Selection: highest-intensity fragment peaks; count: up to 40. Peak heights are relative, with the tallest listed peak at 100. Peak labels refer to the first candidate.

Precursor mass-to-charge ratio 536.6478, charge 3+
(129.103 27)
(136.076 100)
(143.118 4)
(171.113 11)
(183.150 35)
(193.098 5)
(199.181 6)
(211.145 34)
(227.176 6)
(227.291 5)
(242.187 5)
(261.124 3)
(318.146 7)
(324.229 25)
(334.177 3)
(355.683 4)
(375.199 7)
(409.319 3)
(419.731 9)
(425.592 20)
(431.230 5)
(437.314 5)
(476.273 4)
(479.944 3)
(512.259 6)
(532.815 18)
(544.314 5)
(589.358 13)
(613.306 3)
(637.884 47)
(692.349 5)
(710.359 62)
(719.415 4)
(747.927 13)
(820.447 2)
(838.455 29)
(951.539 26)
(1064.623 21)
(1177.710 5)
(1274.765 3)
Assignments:
- 136.08: imm(Y)
- 710.36: y8
- 637.88: y13^2
- 183.15: PI-28 internal
- 211.15: PI internal
- 838.46: y9
- 129.10: y1-18
- 951.54: y10
- 324.23: PII internal
- 1064.62: y11
- 425.59: y13^3
- 532.82: y11^2
- 589.36: y12^2
- 747.93: y15^2
- 171.11: b2
- 419.73: y9^2
- 375.20: y5
- 318.15: GYP internal
- 199.18: II-28 internal
- 227.18: II internal
- 512.26: y6
- 437.31: PIII internal
- 692.35: y8-18
- 431.23: b4
- 242.19: IK internal
- 1177.71: y12
- 544.31: b5
- 476.27: y10^2
- 719.42: y14^2
- 143.12: a2
- 355.68: y8^2
- 334.18: b3
- 1274.77: y13
- 261.12: YP internal
- 613.31: y7
- 479.94: y14^3
- 820.45: y9-18
Peptide: IGYPIIIKPTHGGGGK - very strong, 99%
Mods: none | Molecular formula: C75H122N20O19 | Calculated mass: 1606.9195 Da | Precursor error: +1.3 ppm | Intensity explained: 98% | Backbone bonds with an ion: 11 of 15 | Stretches of unproven order: G12-K16

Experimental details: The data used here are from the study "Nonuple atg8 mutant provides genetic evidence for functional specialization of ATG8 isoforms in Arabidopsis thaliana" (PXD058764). The analysed material came from Arabidopsis thaliana. Sample conditions: strain: Col-0; material: seedlings, 7-day-old; extract: streptavidin pull-down of biotinylated proteins, on-bead trypsin digest. Digestion was done with trypsin. Measured on Orbitrap Exploris 480 (HCD).